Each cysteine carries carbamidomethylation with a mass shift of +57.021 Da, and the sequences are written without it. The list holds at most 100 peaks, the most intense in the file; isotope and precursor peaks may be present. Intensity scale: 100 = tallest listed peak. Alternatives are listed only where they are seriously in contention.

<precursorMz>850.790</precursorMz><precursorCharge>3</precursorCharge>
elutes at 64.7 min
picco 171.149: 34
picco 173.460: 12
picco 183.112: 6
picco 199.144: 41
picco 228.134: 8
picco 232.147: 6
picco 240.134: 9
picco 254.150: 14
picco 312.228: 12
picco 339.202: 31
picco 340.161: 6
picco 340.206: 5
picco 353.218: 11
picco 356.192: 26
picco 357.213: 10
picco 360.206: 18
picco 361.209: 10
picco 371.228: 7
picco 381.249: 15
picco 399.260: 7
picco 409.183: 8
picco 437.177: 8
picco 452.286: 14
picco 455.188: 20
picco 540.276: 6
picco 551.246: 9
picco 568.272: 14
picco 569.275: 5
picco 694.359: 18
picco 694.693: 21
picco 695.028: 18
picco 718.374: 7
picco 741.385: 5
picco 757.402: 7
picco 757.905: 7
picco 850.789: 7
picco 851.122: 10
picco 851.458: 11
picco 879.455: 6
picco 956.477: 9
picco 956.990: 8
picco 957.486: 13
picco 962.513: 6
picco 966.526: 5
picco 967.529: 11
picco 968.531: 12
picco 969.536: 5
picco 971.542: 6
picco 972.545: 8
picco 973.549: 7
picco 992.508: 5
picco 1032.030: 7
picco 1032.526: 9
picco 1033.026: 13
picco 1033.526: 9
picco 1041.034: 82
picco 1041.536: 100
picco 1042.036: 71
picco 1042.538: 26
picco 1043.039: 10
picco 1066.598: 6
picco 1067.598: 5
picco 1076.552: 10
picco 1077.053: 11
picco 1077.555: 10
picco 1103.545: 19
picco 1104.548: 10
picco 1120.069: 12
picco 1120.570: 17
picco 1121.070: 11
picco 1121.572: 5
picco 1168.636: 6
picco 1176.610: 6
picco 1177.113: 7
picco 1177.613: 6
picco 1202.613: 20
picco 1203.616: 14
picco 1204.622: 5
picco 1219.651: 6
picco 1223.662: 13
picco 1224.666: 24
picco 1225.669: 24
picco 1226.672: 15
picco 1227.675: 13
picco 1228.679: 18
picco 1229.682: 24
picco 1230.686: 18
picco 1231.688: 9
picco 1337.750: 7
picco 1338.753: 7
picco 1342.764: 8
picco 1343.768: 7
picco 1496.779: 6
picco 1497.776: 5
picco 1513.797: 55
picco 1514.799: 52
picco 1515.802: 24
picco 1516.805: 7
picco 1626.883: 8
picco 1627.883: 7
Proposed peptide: VVISAPAGNDLPTIVFNTNHETLK - confident
Mods: none; Share of listed intensity explained: 61%; Backbone bonds with an ion: 11 of 23; Order not fixed by the main ion series: A7-D10, P12-I14, N17-T18, N19-K24
Fragment annotation:
1041.54 → y19²⁺ 13C
1041.03 → y19²⁺
1042.04 → y19²⁺ 13C2
1513.80 → y13
1514.80 → y13 13C
199.14 → b2
171.15 → a2
1042.54 → y19²⁺ 13C3
1515.80 → y13 13C2
1202.61 → y10
455.19 → int(PAGND)
1103.55 → y9
1120.57 → y21²⁺ 13C
381.25 → b4-H2O
568.27 → int(PAGNDL)
1203.62 → y10 13C
452.29 → b5-H2O
1033.03 → y19-H2O²⁺ 13C2
1120.07 → y21²⁺
312.23 → b3
851.46 → p³⁺ 13C2
1121.07 → y21²⁺ 13C2
1077.05 → y20²⁺ 13C
1077.56 → y20²⁺ 13C2
1076.55 → y20²⁺
1104.55 → y9 13C
851.12 → p³⁺ 13C
1033.53 → y19-H2O²⁺ 13C3
240.13 → int(APA)
1032.53 → y19-H2O²⁺ 13C
956.48 → y8
1626.88 → y14
1627.88 → y14 13C
1177.11 → y22²⁺ 13C
1516.81 → y13 13C3
850.79 → p³⁺
371.23 → int(VISA)
757.40 → y13²⁺
757.91 → y13²⁺ 13C
399.26 → b4
1032.03 → y19-H2O²⁺
1176.61 → y22²⁺
340.16 → int(PAGN)
1496.78 → y13-NH3
1177.61 → y22²⁺ 13C2
569.28 → int(PAGNDL) 13C
741.39 → y6
1497.78 → y13-NH3 13C
1121.57 → y21²⁺ 13C3
1204.62 → y10 13C2
992.51 → y18²⁺

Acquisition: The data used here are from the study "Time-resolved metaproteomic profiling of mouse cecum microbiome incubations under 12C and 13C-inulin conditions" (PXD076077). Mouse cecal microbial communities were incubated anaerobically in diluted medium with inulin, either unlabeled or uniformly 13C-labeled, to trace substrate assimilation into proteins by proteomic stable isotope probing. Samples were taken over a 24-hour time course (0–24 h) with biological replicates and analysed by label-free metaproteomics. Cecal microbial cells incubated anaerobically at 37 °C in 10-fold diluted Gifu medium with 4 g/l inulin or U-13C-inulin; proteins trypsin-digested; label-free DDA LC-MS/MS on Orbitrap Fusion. The enzyme used for digestion was trypsin. MS/MS on Orbitrap Fusion, fragmentation by HCD.